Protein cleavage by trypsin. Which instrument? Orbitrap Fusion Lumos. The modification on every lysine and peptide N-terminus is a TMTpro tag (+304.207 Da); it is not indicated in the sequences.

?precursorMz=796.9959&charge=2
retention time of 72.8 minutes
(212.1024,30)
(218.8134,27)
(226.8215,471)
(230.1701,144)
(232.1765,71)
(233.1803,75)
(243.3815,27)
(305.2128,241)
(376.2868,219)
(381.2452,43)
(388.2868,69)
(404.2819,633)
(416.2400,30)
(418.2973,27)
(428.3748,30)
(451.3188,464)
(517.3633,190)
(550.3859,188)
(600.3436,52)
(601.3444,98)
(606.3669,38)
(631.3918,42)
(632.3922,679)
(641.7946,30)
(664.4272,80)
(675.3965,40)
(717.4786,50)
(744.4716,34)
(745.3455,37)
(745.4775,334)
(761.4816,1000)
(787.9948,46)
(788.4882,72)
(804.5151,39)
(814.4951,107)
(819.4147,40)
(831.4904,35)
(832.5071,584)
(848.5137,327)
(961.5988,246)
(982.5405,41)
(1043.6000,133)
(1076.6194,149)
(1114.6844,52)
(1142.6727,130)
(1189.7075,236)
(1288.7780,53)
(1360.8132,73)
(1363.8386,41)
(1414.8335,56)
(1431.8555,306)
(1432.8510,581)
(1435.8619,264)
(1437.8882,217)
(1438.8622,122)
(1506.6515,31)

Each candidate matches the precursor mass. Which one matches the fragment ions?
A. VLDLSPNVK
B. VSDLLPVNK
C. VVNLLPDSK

VLDLSPNVK, listed as A. Matched fragment ions of the b and y series: 16 for A, 8 for B and 4 for C.

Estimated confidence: 99%
Ion assignments: 451.3188 (y1 +K), 550.3859 (y2 +V), 664.4272 (y3 +N), 761.4816 (y4 +P), 381.2452 (y4++), 848.5137 (y5 +S), 961.5988 (y6 +L), 1076.6194 (y7 +D), 1189.7075 (y8 +L), 404.2819 (b1 +V), 517.3633 (b2 +L), 632.3922 (b3 +D), 745.4775 (b4 +L), 832.5071 (b5 +S), 1043.6000 (b7 +PN), 1142.6727 (b8 +V), 831.4904 (y5-NH3), 814.4951 (b5-H2O), 376.2868 (a1), 717.4786 (a4), 804.5151 (a5), 787.9948 (parent-H2O++), 788.4882 (parent-NH3++), 212.1024 (PN internal), 305.2128 (intact tag)